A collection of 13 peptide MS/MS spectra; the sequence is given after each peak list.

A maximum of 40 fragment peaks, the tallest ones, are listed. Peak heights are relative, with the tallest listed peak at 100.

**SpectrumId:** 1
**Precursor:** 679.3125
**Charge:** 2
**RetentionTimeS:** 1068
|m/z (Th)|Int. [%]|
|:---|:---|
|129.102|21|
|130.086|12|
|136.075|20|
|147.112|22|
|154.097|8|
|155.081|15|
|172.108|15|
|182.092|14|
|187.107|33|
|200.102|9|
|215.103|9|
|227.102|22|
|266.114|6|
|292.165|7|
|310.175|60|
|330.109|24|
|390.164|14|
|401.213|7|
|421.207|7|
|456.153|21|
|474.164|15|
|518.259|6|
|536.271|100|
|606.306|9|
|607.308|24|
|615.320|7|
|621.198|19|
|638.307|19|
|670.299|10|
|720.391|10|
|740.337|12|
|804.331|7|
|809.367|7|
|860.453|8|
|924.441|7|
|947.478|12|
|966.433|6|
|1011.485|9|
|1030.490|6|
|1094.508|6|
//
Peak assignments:
y1-H2O	129.102
y1-NH3	130.086
Y immonium	136.075
y1	147.112
a2	172.108
b2-H2O	182.092
b2	200.102
internal PE	227.102
y2-H2O	292.165
y2	310.175
b3-NH3	330.109
internal PEY	390.164
y3-H2O	421.207
b5-NH3	474.164
y4-H2O	518.259
y4	536.271
y5	607.308
b6-NH3	621.198
parent-H2O++	670.299
y6	720.391
b8-H2O	804.331
y8-CH4SO	860.453
y8	924.441
y9-CH4SO	947.478
y9	1011.485
ID: QAM(+15.99)SGM(+15.99)LAPEYK
Probability: 0.99
Precursor error: +3.7 ppm
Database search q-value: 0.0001

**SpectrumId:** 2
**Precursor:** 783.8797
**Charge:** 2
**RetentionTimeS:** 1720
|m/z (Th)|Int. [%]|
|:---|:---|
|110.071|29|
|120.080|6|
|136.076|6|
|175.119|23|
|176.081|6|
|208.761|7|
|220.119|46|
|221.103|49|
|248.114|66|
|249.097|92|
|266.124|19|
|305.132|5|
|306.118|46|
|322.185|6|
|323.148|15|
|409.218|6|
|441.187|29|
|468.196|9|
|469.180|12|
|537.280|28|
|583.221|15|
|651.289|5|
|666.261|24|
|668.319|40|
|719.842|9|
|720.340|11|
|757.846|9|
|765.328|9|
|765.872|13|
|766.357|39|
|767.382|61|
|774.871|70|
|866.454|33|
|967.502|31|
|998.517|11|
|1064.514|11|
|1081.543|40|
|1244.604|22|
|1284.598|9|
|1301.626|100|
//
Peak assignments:
H immonium	110.071
F immonium	120.080
Y immonium	136.076
y1	175.119
b2-H2O	248.114
b2-NH3	249.097
b2	266.124
b3-H2O	305.132
b3-NH3	306.118
y2	322.185
b3	323.148
y3	409.218
b4-H2O	468.196
b4-NH3	469.180
y5	537.280
b5-NH3	583.221
y6-NH3	651.289
y6	668.319
y13++	719.842
y13++ isotope	720.340
y7	767.382
parent-H2O++	774.871
y8	866.454
y9	967.502
y10-NH3	1064.514
y10	1081.543
y11	1244.604
y12-NH3	1284.598
y12	1301.626
ID: QHGYNTVVMGASFR
Probability: 0.99
Precursor error: +2.5 ppm
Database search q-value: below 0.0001

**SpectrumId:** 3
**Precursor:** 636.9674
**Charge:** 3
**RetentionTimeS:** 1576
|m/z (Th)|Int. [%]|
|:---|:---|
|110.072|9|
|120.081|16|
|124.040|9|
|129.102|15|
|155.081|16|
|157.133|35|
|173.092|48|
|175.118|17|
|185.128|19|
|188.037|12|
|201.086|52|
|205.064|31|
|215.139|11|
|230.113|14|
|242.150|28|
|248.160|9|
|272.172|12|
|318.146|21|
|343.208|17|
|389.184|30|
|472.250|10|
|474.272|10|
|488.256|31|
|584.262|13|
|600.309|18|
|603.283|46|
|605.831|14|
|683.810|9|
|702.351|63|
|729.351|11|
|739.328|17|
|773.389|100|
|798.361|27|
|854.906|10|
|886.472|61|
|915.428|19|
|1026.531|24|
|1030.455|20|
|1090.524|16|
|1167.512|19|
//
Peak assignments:
H immonium	110.072
a2	173.092
y1	175.118
b2	201.086
y2	272.172
y3	343.208
y4	472.250
y9++	584.262
y5	600.309
y11++	683.810
y6	729.351
y12-NH3++	739.328
y13++	798.361
y14++	854.906
y7	915.428
y8	1030.455
y9	1167.512
ID: AEITQAQHDWEQEAPR
Probability: 0.99
Precursor error: +2.2 ppm
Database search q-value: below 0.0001

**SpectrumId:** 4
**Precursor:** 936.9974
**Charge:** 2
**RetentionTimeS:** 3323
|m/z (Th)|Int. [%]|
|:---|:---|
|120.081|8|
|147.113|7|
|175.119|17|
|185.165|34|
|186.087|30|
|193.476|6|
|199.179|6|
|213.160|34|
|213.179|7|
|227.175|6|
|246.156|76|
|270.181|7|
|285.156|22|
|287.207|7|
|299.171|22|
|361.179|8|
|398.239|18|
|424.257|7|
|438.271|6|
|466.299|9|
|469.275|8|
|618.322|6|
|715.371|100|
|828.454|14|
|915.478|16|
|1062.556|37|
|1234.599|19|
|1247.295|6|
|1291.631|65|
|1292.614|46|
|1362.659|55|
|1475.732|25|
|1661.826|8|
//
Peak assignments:
F immonium	120.081
y1	175.119
a2	185.165
internal GQ	186.087
b2	213.160
y2	246.156
b3	270.181
internal VGQ	285.156
internal GQL	299.171
y3	361.179
b4	398.239
y6	618.322
y7	715.371
y8	828.454
y9	915.478
y10	1062.556
y12	1234.599
y13	1291.631
y14	1362.659
y15	1475.732
ID: LVGQLAGGDFSLPGSLDAR
Probability: 0.99
Precursor error: +3.3 ppm
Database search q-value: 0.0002

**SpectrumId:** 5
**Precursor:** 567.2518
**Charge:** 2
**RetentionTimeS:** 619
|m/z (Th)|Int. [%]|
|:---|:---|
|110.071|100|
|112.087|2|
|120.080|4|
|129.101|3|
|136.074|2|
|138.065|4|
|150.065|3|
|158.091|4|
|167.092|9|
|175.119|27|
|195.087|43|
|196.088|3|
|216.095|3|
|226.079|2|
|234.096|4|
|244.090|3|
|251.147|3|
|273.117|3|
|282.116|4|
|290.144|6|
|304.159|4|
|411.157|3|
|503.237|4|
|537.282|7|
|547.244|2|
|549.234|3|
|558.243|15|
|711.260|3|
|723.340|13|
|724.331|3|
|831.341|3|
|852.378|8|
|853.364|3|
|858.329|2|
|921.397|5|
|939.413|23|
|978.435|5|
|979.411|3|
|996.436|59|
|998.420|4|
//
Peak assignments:
H immonium	110.071
R-NH3 immonium	112.087
F immonium	120.080
y1-NH3	158.091
a2	167.092
y1	175.119
b2	195.087
b2 isotope	196.088
internal EN-CO	216.095
internal EN-H2O	226.079
internal EN	244.090
b3	282.116
b4	411.157
y4	537.282
parent-H2O++	558.243
b7	711.260
y6	723.340
y7	852.378
b8	858.329
y8-H2O	921.397
y8	939.413
y9-H2O	978.435
y9-NH3	979.411
y9	996.436
ID: HGSEGENFTR
Probability: 0.99
Precursor error: -0.6 ppm
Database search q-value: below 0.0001

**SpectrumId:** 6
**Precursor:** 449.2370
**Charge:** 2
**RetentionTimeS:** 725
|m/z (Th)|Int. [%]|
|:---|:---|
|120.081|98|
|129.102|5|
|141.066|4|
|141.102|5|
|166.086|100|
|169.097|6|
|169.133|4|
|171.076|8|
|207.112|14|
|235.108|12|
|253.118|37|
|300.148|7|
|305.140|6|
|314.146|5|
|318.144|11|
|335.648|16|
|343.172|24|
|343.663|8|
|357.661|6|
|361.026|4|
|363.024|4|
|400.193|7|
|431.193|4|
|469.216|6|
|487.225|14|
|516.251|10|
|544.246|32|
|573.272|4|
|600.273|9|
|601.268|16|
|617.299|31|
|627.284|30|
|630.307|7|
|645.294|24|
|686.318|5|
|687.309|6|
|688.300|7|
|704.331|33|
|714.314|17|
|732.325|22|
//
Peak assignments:
y1-H2O	129.102
a2	141.102
b2	169.097
y6	630.307
ID: APVAAPDEK
Probability: 0.90
Precursor error: -1.0 ppm
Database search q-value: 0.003

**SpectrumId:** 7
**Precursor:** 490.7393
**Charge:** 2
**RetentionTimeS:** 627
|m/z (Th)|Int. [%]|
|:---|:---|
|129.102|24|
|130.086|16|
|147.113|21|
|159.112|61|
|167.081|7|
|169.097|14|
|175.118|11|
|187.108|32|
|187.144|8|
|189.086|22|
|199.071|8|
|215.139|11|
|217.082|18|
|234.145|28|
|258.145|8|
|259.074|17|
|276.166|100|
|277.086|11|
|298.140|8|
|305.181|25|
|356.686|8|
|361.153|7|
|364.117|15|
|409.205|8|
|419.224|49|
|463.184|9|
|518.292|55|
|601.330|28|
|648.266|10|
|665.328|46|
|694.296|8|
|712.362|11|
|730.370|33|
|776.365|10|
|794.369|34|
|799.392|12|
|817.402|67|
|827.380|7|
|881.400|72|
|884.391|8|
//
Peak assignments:
y1-H2O	129.102
y1-NH3	130.086
y1	147.113
a2	159.112
b2-H2O	169.097
b2	187.108
internal SE-CO	189.086
internal SE-H2O	199.071
internal SE	217.082
y2	234.145
internal EM(+15.99)-H2O	259.074
internal EM(+15.99)	277.086
b3-H2O	298.140
y3	305.181
internal M(+15.99)VN	361.153
internal SEM(+15.99)	364.117
y4	419.224
b4	463.184
y5	518.292
y6-CH4SO	601.330
y6	665.328
y7-CH4SO	730.370
y7-H2O	776.365
y7	794.369
y8-CH4SO	817.402
y8	881.400
ID: VSEM(+15.99)VNASK
Probability: 0.99
Precursor error: -0.4 ppm
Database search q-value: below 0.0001

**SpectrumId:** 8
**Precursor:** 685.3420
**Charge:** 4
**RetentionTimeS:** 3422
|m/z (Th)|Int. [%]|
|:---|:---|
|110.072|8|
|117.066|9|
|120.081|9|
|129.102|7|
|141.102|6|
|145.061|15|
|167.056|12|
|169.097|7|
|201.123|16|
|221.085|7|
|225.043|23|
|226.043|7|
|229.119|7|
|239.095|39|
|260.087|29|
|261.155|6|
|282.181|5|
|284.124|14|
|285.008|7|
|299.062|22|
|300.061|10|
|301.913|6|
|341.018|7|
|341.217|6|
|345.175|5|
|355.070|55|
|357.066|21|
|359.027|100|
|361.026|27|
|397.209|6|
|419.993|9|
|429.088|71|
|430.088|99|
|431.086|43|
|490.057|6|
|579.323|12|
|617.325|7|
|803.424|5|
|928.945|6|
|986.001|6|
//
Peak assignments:
H immonium	110.072
a2	117.066
F immonium	120.081
y1-H2O	129.102
b2	145.061
b3	260.087
y2	261.155
y5	617.325
y7	803.424
y16++	928.945
ID: SGDIDPAIIFHLHDSLGM(+15.99)SVDQINK
Probability: 0.90
Precursor error: +0.3 ppm
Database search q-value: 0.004

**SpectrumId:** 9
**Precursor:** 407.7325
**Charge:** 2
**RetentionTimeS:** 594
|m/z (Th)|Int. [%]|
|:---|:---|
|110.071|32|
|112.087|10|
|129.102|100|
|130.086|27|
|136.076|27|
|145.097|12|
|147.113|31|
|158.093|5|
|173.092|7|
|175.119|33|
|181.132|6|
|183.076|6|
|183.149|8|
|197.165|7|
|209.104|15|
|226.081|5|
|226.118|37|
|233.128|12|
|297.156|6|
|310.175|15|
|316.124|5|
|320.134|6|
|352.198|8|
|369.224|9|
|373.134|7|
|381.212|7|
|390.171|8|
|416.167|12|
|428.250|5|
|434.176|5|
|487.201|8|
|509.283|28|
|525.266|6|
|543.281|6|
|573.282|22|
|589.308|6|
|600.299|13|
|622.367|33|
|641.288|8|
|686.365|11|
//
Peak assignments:
R-NH3 immonium	112.087
y1-NH3	158.093
y1	175.119
y3-NH3	352.198
y3	369.224
y5-CH4SO	509.283
y5	573.282
y6-CH4SO	622.367
y6	686.365
ID: KLGM(+15.99)PPR
Probability: 0.90
Precursor error: -3.2 ppm
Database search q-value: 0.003

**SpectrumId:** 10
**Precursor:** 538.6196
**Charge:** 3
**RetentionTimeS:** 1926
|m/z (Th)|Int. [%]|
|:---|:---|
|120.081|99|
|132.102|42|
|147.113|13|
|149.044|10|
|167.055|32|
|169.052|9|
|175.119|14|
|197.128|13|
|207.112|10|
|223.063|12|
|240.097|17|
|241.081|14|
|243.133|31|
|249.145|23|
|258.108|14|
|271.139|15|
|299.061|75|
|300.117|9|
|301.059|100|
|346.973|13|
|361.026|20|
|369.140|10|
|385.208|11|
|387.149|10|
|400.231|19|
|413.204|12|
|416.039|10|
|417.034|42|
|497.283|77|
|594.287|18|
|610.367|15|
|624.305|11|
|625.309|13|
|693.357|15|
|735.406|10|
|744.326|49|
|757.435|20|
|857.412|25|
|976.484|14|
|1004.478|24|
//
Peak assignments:
F immonium	120.081
y1	175.119
y5++	249.145
y4	400.231
y5	497.283
y6	610.367
b6	744.326
y7	757.435
b7	857.412
a8	976.484
b8	1004.478
ID: RNETNELFIPPGAR
Probability: 0.90
Precursor error: +3.0 ppm
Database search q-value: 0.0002

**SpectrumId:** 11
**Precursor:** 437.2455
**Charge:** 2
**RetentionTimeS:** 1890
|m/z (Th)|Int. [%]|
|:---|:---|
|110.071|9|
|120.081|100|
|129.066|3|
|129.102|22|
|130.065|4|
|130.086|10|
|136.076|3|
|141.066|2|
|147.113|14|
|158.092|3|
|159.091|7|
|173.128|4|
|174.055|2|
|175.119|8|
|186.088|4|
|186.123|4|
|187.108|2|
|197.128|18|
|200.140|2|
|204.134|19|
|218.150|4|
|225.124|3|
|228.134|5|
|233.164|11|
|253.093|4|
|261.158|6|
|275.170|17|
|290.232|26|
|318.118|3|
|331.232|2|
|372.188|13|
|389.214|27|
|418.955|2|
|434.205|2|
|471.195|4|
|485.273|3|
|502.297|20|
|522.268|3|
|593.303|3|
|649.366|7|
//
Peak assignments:
F immonium	120.081
internal AG	129.066
y1-H2O	129.102
y1-NH3	130.086
y1	147.113
internal NA-CO	158.092
internal NA	186.088
y2-H2O	186.123
y2-NH3	187.108
a2	197.128
internal LN-CO	200.140
y2	204.134
b2	225.124
internal LN	228.134
internal LF-CO	233.164
internal LF	261.158
y3	275.170
b3	372.188
y4	389.214
b4	485.273
y5	502.297
y6	649.366
ID: (-17.03)-QLFLNAGK
Probability: 0.99
Precursor error: +1.0 ppm
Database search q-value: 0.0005

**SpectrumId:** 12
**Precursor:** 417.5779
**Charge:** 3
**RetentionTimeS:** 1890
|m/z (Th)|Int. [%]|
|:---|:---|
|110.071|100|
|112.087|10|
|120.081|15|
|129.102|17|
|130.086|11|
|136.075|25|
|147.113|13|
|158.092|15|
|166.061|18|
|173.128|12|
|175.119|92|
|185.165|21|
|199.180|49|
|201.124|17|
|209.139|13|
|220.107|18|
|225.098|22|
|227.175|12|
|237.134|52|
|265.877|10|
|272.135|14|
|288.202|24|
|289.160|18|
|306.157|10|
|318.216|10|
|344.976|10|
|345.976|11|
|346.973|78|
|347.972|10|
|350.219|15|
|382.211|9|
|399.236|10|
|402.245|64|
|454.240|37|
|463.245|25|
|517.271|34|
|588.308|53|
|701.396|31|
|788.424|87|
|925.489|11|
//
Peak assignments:
H immonium	110.071
R-NH3 immonium	112.087
y1-NH3	158.092
internal SI-CO	173.128
y1	175.119
a2	199.180
internal SI	201.124
internal VH-CO	209.139
internal HS	225.098
b2	227.175
internal VH	237.134
y2-NH3	272.135
y2	289.160
internal LVH	350.219
y3	402.245
y8-H2O++	454.240
y8++	463.245
y4	517.271
y5	588.308
y6	701.396
y7	788.424
y8	925.489
ID: LLVHSIADINR
Probability: 0.99
Precursor error: -1.9 ppm
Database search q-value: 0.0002

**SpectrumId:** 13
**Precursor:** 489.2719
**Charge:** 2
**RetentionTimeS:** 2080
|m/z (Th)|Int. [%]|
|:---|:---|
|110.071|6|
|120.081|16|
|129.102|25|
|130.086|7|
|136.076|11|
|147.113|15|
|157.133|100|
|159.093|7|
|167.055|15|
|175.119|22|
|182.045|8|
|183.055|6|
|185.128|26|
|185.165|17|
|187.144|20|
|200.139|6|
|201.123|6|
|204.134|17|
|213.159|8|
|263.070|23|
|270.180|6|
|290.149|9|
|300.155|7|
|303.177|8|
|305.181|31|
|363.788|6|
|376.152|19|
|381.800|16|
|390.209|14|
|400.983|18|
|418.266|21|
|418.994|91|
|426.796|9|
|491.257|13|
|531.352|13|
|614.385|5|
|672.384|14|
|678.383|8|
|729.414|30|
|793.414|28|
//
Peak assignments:
y1-H2O	129.102
y1-NH3	130.086
y1	147.113
a2	157.133
b2	185.128
y4-NH3++	201.123
y2	204.134
b3	300.155
y3	305.181
internal LDM(+15.99)	376.152
y4	418.266
y5	531.352
y6-CH4SO	614.385
y6	678.383
y7-CH4SO	729.414
y7	793.414
ID: ALDM(+15.99)ILTGK
Probability: 0.99
Precursor error: +3.0 ppm
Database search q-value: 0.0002

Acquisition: Digestion of the proteins employed trypsin. Tandem mass spectra were obtained on Q Exactive by means of HCD fragmentation.